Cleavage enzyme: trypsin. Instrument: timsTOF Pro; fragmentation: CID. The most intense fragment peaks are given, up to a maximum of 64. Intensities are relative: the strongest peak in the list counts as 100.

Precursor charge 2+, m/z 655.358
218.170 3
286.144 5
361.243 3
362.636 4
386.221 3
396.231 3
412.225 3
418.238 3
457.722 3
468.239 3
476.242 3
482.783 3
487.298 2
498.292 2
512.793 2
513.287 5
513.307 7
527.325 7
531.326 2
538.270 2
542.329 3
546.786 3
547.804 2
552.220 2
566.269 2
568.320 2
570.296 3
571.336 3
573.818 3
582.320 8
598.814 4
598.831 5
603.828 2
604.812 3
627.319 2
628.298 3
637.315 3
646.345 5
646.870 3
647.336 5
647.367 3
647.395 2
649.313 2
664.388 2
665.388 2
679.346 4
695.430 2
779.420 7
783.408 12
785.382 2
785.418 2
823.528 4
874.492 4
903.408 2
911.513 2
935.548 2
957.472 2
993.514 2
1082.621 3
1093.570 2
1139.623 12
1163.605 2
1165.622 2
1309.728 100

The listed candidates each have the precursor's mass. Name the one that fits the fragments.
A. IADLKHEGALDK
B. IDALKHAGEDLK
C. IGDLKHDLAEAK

C
How many b and y ions match? 2 for A, 2 for B and 13 for C.

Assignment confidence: 0.99
Fragment assignments: 418.238 is y4, 531.326 is y5 +L, 646.345 is y6 +D, 783.408 is y7 +H, 911.513 is y8 +K, 512.793 is y9^2 +L, 1139.623 is y10 +D, 570.296 is y10^2, 598.814 is y11^2 +G, 286.144 is b3 +IGD, 527.325 is b5 +LK, 664.388 is b6 +H, 779.420 is b7 +D, 546.786 is b10^2 +LAE, 1163.605 is b11 +A, 582.320 is b11^2, 513.307 is y5-H2O, 647.367 is b6-NH3, 874.492 is b8-H2O, 538.270 is b10-NH3^2, 1309.728 is p